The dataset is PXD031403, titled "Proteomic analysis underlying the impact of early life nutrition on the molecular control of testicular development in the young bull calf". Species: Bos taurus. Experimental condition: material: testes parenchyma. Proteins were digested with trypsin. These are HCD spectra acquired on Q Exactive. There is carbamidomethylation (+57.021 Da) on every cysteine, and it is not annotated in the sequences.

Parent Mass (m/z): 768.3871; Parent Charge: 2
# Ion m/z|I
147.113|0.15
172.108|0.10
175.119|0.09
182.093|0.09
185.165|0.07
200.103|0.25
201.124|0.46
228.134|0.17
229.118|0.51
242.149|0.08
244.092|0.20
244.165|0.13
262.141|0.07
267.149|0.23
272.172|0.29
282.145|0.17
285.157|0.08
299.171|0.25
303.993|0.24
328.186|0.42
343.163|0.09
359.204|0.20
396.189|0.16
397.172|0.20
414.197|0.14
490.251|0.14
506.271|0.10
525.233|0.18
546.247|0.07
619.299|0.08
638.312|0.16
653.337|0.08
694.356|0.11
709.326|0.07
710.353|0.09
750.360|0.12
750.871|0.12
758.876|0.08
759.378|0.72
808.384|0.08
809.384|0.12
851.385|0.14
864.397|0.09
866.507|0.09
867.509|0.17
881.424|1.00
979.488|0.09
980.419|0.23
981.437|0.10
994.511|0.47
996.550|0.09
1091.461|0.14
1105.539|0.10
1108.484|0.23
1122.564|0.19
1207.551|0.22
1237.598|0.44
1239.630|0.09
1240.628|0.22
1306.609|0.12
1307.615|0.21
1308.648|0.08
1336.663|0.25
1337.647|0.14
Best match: QAVDQINGGFFSPR 99%
Formula: C68H102N20O21 | Theoretical neutral mass: 1534.7528 Da | Cleavages seen: 11 of 13 | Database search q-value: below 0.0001 | Source protein: Glycogen phosphorylase, brain form (PYGB, Q3B7M9) | Precursor neutral mass: 1534.760 Da
Annotation:
  172.108 a2
  175.119 y1
  182.093 b2-H2O
  200.103 b2
  228.134 int(IN)
  242.149 int(QI)
  244.092 int(DQ)
  272.172 y2
  282.145 b3-NH3
  285.157 int(ING)
  299.171 b3
  343.163 int(VDQ)
  359.204 y3
  396.189 b4-H2O
  397.172 b4-NH3
  414.197 b4
  506.271 y4
  525.233 b5-NH3
  619.299 y11(2+)
  638.312 b6-NH3
  653.337 y5
  710.353 y6
  750.360 y7-NH3
  759.378 parent-H2O(2+)
  808.384 b8-H2O
  809.384 b8-NH3
  864.397 y8-NH3
  881.424 y8
  994.511 y9
  1105.539 y10-NH3
  1122.564 y10
  1237.598 y11
  1336.663 y12